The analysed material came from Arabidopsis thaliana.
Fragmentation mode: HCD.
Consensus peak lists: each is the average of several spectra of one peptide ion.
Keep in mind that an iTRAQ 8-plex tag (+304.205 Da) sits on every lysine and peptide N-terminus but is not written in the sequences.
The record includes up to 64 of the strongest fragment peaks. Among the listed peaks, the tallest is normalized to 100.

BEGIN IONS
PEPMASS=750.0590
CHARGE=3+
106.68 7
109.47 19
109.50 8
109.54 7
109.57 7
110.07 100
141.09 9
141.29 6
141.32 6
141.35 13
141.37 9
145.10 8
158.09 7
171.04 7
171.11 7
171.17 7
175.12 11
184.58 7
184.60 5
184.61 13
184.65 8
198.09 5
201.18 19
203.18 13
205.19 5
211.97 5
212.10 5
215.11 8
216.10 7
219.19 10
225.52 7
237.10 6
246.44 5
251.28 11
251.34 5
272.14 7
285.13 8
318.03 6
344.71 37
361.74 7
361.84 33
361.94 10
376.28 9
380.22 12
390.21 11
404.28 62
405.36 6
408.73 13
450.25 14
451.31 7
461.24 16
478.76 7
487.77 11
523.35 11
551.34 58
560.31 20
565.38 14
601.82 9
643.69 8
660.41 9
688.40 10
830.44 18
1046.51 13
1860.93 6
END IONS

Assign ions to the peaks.
imm. H = 110.07, y1-NH3 = 158.09, internal-GL = 171.11, y1 = 175.12, internal-GTG-H2O = 198.09, y2-NH3 = 215.11, internal-GTG = 216.10, y3-NH3 = 272.14, internal-FH = 285.13, b3++ = 344.71, a1 = 376.28, b4++ = 380.22, y4 = 390.21, b1 = 404.28, b5++ = 408.73, b6-H2O++ = 450.25, y5 = 461.24, b7-H2O++ = 478.76, b7++ = 487.77, a2 = 523.35, b2 = 551.34, y6 = 560.31, b9++ = 601.82, a3 = 660.41, b3 = 688.40, y9 = 830.44, y11 = 1046.51

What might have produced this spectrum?
VFHAGTGLDSEGNVVATGGR - high

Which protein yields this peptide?
Phosphoribosylamine--glycine ligase, chloroplastic (PUR2, P52420), residues 462 to 481.

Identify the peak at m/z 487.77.
You are looking at b7++ at m/z 487.77, which corresponds to the first 7 residues (VFHAGTG), charge 2+.

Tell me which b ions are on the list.
b1, b2, b3, b4, b5, b7 and b9.

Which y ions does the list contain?
y1, y4, y5, y6, y9 and y11.